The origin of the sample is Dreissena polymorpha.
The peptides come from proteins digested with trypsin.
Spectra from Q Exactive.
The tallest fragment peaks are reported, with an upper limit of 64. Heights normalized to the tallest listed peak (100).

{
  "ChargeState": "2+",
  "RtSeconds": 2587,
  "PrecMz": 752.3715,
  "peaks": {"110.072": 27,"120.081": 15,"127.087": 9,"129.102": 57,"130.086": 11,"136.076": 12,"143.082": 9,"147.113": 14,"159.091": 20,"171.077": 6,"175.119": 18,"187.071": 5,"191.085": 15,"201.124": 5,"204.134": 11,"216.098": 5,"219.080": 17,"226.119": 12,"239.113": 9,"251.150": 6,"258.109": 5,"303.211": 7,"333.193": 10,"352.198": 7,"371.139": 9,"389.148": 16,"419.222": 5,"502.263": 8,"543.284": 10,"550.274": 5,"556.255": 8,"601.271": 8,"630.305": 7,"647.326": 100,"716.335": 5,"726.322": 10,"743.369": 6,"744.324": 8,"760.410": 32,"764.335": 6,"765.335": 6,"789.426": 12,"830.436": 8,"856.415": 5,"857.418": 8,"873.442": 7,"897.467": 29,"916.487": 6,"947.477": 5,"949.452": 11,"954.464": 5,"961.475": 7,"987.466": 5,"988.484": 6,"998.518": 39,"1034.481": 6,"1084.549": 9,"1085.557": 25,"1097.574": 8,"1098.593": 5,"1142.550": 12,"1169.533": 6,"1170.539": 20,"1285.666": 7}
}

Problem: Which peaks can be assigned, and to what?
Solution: y1 +R at 175.119 | y5 at 550.274 | y6 +P at 647.326 | y7 +L at 760.410 | y8 +H at 897.467 | y9 +T at 998.518 | y12 +STV at 1285.666 | b2 +SM at 219.080 | b8 at 857.418 | b9 +P at 954.464 | y6-NH3 at 630.305 | b4-H2O at 389.148 | b7-H2O at 726.322 | a2 at 191.085 | precursor-H2O++ at 743.369 | internal TV at 201.124 | internal TH at 239.113 | internal HL at 251.150 | internal THL at 352.198 | imm(H) at 110.072 | imm(F) at 120.081

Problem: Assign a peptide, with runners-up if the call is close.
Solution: SMSTVTHLPGGNFR (prob. 99%)

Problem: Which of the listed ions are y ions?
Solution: y1, y5, y6, y7, y8, y9 and y12.